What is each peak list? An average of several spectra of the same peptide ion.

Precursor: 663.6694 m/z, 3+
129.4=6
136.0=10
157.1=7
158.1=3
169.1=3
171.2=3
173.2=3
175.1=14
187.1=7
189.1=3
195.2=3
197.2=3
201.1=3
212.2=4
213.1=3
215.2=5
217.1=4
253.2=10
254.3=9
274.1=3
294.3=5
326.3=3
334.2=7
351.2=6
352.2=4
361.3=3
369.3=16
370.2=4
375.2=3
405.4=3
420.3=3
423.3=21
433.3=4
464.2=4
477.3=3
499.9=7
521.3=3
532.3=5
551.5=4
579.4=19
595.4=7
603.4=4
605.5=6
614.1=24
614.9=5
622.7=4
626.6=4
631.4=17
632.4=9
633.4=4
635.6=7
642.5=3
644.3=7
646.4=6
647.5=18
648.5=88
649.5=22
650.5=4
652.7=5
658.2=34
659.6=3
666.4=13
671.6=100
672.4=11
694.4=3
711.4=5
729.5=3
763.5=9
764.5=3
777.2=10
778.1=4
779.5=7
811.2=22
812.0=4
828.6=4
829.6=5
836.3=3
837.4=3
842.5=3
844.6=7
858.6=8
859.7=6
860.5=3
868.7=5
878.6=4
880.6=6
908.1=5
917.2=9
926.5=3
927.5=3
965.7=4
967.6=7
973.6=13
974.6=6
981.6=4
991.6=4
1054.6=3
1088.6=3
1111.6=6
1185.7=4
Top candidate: RPDYVPNRIDDPNYVR [99%]
Mods: none
Molecular formula: C87H133N27O27
Theoretical neutral mass: 1987.9864 Da
Share of listed intensity explained: 47%
Assignments: 175.1: y1 | 648.5: y5 | 763.5: y6 | 878.6: y7 | 991.6: y8 | 729.5: y12++ | 811.2: y13++ | 868.7: y14++ | 579.4: y14+++ | 917.2: y15++ | 369.3: b3 | 532.3: b4 | 842.5: b7 | 499.9: b8++ | 614.1: b10++ | 671.6: b11++ | 777.2: b13++ | 420.3: y3-NH3 | 631.4: b5 or y10++ | 370.2: b3 13C | 649.5: y5 13C | 764.5: y6 13C

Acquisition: Origin (species): Zea mays. Fragmentation technique: HCD. Low-resolution MS/MS; allow 0.5 m/z on fragment masses.